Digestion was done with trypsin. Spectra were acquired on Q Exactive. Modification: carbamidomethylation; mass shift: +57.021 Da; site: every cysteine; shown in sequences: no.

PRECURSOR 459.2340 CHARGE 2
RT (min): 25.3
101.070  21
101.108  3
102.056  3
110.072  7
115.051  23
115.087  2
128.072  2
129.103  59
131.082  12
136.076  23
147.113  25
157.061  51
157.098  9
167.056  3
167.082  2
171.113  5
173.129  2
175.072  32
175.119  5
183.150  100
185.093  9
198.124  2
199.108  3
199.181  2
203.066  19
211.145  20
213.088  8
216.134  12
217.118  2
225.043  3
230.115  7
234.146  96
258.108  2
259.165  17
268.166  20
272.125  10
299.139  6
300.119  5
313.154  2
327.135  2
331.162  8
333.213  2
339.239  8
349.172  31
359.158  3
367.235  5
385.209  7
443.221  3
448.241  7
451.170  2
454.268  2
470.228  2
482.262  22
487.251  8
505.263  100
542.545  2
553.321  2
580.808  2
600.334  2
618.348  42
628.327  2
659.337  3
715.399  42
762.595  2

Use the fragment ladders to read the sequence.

At charge 2+, a precursor m/z of 459.2340 gives a neutral mass of 916.453 Da.

y series, C-terminal end first, starting from the mass of water plus a proton (19.018):
y1 147.113: +128.095 = K
y2 234.146: +87.033 = S
y3 349.172: +115.026 = D
y4 448.241: +99.069 = V
y5 505.263: +57.022 = G
y6 618.348: +113.085 = L/I
y7 715.399: +97.051 = P
Final y -> MH+: 202.06 = a gap consistent with A + M, or D + S

Start at 1.007 (a proton) and follow the b series from the N-terminus:
b2 203.066: +202.059 = a gap consistent with A + M, or D + S
b3 300.119: +97.053 = P
b5 470.228: +170.109 = a gap consistent with A + V, or G + L/I

Partial sequence: [gap 202.059]PLGVDSK. L stands for leucine or isoleucine, which have the same mass.

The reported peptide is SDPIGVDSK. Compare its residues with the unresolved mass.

202.059 Da is SD, whose residues add up to 202.059.
The peptide's calculated mass is 916.450 Da.

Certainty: 99%
Peak labels: y1 147.113, y2 234.146, y3 349.172, y4 448.241, y5 505.263, y6 618.348, y7 715.399, b2 203.066, b3 300.119, b5 470.228, y1-18 129.103, y2-18 216.134, y2-17 217.118, y3-18 331.162, y5-18 487.251, y6-18 600.334, a2 175.072, a3 272.125, internal GV 157.098, internal IG 171.113, internal PI-28 183.150, internal DP-28 185.093, internal PI 211.145, internal DP 213.088, internal PIG 268.166, internal GVDS 359.158, internal PIGV 367.235, internal IGVD 385.209, internal PIGVD 482.262, immonium K 101.108